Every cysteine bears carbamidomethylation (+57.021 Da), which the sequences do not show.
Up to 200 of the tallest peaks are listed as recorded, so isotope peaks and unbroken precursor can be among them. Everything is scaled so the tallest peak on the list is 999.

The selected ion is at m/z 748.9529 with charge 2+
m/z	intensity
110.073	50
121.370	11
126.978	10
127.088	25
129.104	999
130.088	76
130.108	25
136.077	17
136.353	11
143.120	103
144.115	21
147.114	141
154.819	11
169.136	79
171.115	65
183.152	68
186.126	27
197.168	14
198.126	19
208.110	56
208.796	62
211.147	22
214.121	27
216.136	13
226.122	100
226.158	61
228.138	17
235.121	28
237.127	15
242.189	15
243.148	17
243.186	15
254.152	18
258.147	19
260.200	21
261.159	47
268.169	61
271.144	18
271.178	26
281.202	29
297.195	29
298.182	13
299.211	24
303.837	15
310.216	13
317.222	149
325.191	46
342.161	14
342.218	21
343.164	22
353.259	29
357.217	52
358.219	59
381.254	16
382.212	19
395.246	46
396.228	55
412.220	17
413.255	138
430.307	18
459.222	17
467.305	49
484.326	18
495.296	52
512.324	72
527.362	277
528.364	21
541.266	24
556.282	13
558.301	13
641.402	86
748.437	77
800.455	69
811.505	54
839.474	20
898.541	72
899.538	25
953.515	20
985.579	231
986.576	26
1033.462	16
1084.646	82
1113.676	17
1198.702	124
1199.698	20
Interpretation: no reliable match
Measured neutral mass: 1495.891 Da

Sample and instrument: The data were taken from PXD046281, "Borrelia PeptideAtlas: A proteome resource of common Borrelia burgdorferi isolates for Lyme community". The origin of the sample is Borreliella burgdorferi. Experimental condition: strain: B31; time: stationary phase; method: Q Exactive.